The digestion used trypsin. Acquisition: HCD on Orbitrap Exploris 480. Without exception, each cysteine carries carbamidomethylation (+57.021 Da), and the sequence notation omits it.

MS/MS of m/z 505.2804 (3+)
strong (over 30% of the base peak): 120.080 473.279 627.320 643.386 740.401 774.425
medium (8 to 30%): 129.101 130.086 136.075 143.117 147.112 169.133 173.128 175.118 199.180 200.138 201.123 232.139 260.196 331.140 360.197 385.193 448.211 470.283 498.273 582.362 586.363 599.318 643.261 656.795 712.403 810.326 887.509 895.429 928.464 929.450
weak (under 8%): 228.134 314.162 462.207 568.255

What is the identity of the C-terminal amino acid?
It is arginine (R).

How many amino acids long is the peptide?
Peptide length = 14 residues.

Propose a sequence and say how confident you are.
1. RGGNLEIMGLLQGR [99%]

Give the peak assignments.
y1 175.118
y2 232.139
y3 360.197
y4 473.279
y5 586.363
y6 643.386
y7 774.425
y8 887.509
b4 385.193
b5 498.273
b6 627.320
b6(2+) 314.162
b7 740.401
b9 928.464
a5 470.283
a7 712.403
NL-28 internal 200.138
NL internal 228.134

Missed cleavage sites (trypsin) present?
n = 1; after R1.

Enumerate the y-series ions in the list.
y1, y2, y3, y4, y5, y6, y7 and y8.

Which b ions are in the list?
b4, b5, b6, b7 and b9.